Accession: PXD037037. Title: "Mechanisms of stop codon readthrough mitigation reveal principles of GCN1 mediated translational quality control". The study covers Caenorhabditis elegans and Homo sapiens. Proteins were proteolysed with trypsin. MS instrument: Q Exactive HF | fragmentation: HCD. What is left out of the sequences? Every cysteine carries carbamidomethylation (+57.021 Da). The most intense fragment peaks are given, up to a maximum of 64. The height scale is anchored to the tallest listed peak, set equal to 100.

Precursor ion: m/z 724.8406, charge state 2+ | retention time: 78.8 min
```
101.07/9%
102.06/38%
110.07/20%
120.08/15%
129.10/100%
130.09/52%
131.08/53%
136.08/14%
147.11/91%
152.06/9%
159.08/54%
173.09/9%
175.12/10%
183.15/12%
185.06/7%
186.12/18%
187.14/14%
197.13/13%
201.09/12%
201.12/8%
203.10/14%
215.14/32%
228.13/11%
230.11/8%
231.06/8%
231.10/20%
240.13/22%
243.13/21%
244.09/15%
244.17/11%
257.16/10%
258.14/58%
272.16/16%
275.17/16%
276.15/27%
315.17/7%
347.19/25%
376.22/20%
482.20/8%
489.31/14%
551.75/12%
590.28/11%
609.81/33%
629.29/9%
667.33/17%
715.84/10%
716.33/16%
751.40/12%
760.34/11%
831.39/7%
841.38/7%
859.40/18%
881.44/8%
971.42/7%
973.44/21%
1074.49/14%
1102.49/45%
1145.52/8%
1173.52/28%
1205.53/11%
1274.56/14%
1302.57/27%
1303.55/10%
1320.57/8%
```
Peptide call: DDIERMVNEAEK
Match probability: 99%
Other contenders: none found
Calculated monoisotopic mass: 1447.6613 Da; Precursor error: +3.7 ppm; Bond coverage: 8 of 11; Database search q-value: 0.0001; Source protein: Heat shock protein hsp-1 (hsp-1, P09446); Organism: Caenorhabditis elegans; Order taken from the database: I3-R5, M6-V7
Ion assignments: immonium E (102.06), y1-H2O (129.10), y1-NH3 (130.09), y1 (147.11), EA-CO internal (173.09), EA internal (201.09), IE-CO internal (215.14), b2 (231.06), IE internal (243.13), NE internal (244.09), y2-H2O (258.14), y2 (276.15), y3 (347.19), b9++ (551.75), y5 (590.28), y10++ (609.81), b5 (629.29), y11++ (667.33), p-H2O++ (715.84), p-NH3++ (716.33), b7 (859.40), b8 (973.44), a9 (1074.49), b9 (1102.49), a10 (1145.52), b10 (1173.52), a11 (1274.56), b11 (1302.57)